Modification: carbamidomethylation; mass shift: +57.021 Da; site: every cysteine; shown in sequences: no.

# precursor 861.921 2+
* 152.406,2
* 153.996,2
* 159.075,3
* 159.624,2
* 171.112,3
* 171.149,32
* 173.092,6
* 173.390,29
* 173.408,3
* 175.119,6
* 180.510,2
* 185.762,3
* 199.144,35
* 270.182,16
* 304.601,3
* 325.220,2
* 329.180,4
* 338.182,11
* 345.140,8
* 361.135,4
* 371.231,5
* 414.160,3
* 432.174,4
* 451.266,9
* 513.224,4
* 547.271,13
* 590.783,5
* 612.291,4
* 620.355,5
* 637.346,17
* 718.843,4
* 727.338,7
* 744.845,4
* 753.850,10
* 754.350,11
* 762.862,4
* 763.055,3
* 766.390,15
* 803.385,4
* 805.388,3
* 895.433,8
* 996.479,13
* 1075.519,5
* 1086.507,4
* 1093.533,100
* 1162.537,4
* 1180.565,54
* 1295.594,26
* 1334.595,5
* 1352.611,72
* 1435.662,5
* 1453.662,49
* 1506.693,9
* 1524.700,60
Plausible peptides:
1. VVATGDSPTEEWLYR (very strong)
Mods: none | Formula: C77H115N19O26 | Intensity explained: 87% | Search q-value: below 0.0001 | Measured neutral mass: 1721.827 Da
Peak labels:
y8: 1093.533
y11: 1352.611
y13: 1524.700
y9: 1180.565
y12: 1453.662
b2: 199.144
a2: 171.149
y10: 1295.594
y4: 637.346
b3: 270.182
y5: 766.390
y7: 996.479
y8++: 547.271
y2: 338.182
y13-H2O++ isotope: 754.350
y13-H2O++: 753.850
y3: 451.266
y13-H2O: 1506.693
internal ATGD: 345.140
y6: 895.433
y12++: 727.338
y1: 175.119
internal AT: 173.092
y8-H2O: 1075.519
y9++: 590.783
b4: 371.231
y11-H2O: 1334.595
y12-H2O: 1435.662
y14-H2O++: 803.385
internal TGDS: 361.135
b11: 1086.507
internal VATG: 329.180
internal VA: 171.112

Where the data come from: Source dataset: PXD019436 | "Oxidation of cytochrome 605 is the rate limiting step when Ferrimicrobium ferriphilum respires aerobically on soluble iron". The sample was taken from Ferrimicrobium acidiphilum DSM 19497. The study asks which respiratory proteins let the acidophilic actinobacterium Ferrimicrobium acidiphilum oxidise extracellular ferrous iron, combining in situ absorbance kinetics on intact cells with genomic and proteomic analysis. For the proteome, a single cell pellet was digested and fractionated offline into 12 fractions, each analysed by LC-MS/MS. Peptides were generated by digestion with trypsin. Instrument used: Orbitrap Fusion. Fragmentation used: HCD.